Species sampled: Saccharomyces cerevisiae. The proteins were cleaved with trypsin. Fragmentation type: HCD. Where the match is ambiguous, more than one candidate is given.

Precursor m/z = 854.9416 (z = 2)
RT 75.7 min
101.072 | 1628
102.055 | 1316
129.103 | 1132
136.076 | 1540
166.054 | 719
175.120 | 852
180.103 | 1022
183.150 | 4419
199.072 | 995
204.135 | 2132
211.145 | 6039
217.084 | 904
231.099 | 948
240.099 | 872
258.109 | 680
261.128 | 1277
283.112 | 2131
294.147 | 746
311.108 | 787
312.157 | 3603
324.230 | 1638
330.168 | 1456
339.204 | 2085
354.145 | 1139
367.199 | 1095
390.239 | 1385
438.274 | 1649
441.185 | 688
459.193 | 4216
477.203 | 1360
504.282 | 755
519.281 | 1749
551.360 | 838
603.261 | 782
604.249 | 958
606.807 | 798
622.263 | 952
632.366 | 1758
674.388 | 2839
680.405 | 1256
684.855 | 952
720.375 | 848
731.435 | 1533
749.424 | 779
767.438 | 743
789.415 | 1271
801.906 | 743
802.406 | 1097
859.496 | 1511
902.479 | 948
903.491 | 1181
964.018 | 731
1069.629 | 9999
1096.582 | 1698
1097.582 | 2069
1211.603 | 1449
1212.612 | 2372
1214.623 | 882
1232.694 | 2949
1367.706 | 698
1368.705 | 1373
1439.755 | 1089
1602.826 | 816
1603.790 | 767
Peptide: ESIM(+15.99)YPLQVIESVGK (90%)
Modifications: oxidation on M4
Monoisotopic mass: 1707.8753 Da
Matched intensity: 47%
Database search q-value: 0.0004
Protein: Small ribosomal subunit protein uS9m (MRPS9, P38120)
Residues: 194-208
Species: Saccharomyces cerevisiae
Stretches of unproven order: E1-S2, P6-L7, S12-V13, G14-K15
Fragment annotation: 101.072 imm(Q), 102.055 a1, 129.103 y1-H2O, 136.076 imm(Y), 199.072 b2-H2O, 204.135 y2, 217.084 b2, 312.157 b3-H2O, 330.168 b3, 339.204 internal PLQ, 390.239 y4, 438.274 internal PLQV, 459.193 b4-H2O, 477.203 b4, 519.281 y5, 551.360 internal PLQVI, 622.263 b5-H2O, 632.366 y6, 680.405 internal PLQVIE, 731.435 y7, 859.496 y8, 1069.629 y10, 1232.694 y11